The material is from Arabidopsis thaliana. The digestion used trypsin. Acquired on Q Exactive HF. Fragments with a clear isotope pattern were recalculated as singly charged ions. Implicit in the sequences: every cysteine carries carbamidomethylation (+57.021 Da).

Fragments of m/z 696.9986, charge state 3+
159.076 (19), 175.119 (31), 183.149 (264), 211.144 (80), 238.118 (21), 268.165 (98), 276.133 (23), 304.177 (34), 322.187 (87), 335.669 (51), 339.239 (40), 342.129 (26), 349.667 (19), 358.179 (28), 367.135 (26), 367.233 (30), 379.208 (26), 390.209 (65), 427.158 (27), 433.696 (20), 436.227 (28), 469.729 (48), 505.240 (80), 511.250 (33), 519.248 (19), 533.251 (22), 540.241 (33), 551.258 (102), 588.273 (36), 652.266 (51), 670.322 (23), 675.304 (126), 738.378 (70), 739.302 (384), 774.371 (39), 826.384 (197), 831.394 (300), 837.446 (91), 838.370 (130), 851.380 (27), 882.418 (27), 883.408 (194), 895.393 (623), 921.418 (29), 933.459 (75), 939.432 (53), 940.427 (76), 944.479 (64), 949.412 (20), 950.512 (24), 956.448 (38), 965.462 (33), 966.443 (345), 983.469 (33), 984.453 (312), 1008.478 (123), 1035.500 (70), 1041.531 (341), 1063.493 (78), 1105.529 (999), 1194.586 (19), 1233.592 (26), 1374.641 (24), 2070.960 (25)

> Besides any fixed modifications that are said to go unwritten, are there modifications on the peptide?
Yes, the peptide has deamidation on N6 and oxidation on M16.

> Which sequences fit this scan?
AIHGGN[+0.9840]FQGTPIGVSM[+15.9949]DNTR
Posterior probability: 98%

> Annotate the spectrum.
159.076 (int GT) | 175.119 (y1) | 183.149 (int PI-CO) | 211.144 (int PI) | 268.165 (int PIG) | 276.133 (b6 2+) | 304.177 (b3-H2O) | 322.187 (b3) | 349.667 (b7 2+) | 367.135 (int HGGN[+0.9840]) | 367.233 (int PIGV) | 379.208 (b4) | 390.209 (y3) | 433.696 (b9-NH3 2+) | 436.227 (b5) | 505.240 (y4) | 533.251 (b6-H2O) | 551.258 (b6) | 588.273 (y5-CH4SO) | 652.266 (y5) | 675.304 (y6-CH4SO) | 739.302 (y6) | 774.371 (y7-CH4SO) | 826.384 (b8) | 831.394 (y8-CH4SO) | 838.370 (y7) | 883.408 (b9) | 895.393 (y8) | 944.479 (y9-CH4SO) | 966.443 (b10-H2O) | 984.453 (b10) | 1008.478 (y9) | 1041.531 (y10-CH4SO) | 1063.493 (b11-H2O) | 1105.529 (y10) | 1194.586 (b12) | 1233.592 (b13-H2O) | 1374.641 (y13-NH3)